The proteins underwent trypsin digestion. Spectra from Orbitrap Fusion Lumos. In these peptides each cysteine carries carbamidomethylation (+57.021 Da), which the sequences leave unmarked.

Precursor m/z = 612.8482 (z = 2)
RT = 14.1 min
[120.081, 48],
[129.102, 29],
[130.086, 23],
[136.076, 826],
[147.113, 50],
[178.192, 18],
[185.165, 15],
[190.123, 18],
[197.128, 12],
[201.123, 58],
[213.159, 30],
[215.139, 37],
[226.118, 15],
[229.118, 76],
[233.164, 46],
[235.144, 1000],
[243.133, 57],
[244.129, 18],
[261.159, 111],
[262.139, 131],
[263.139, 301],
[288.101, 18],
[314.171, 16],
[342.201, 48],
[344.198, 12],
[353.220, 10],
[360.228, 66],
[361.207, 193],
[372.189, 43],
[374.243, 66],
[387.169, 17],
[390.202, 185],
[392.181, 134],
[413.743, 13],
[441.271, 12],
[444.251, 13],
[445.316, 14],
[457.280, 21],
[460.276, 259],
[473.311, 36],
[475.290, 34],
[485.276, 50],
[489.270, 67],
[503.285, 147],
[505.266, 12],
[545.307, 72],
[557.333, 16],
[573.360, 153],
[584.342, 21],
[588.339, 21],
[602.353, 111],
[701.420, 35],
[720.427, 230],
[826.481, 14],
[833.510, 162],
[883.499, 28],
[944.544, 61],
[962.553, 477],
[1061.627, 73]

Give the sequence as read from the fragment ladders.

The precursor ion (m/z 612.8482, charge 2+) has a neutral mass of 1223.682 Da.

y series, C-terminal end first, starting from the mass of water plus a proton (19.018):
y1 147.113: +128.095 = K
y2 262.139: +115.026 = D
y3 361.207: +99.068 = V
y4 460.276: +99.069 = V
y5 573.360: +113.084 = L/I
y6 720.427: +147.067 = F
y7 833.510: +113.083 = L/I
y8 962.553: +129.043 = E
y9 1061.627: +99.074 = V
Gap between the last y ion and the whole peptide (MH+): 163.06 = Y

b ladder, starting at 1.007 for a proton, read from the N-terminus:
b2 263.139: +262.132 = a mass that would fit V + Y
b3 392.181: +129.042 = E
b4 505.266: +113.085 = L/I

The matching sequence is YVELFIVVDK, which has a calculated mass of 1223.680 Da. These steps cannot tell L from I.

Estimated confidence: near certain
Assigned peaks: [(235.14, "a2"), (136.08, "immonium Y"), (962.55, "y8"), (263.14, "b2"), (460.28, "y4"), (720.43, "y6"), (361.21, "y3"), (390.20, "ELF internal"), (833.51, "y7"), (573.36, "y5"), (503.29, "ELFI internal"), (392.18, "b3"), (262.14, "y2"), (261.16, "LF internal"), (229.12, "VE internal"), (1061.63, "y9"), (489.27, "VELF internal"), (360.23, "FIV internal"), (374.24, "LFI internal"), (944.54, "y8-H2O"), (201.12, "VE-CO internal"), (243.13, "EL internal"), (147.11, "y1"), (120.08, "immonium F"), (342.20, "VEL internal"), (233.16, "LF-CO internal"), (372.19, "ELF-H2O internal"), (215.14, "EL-CO internal"), (473.31, "LFIV internal"), (213.16, "IV internal"), (129.10, "y1-H2O"), (130.09, "y1-NH3"), (244.13, "y2-H2O"), (314.17, "VVD internal"), (185.17, "IV-CO internal"), (505.27, "b4")]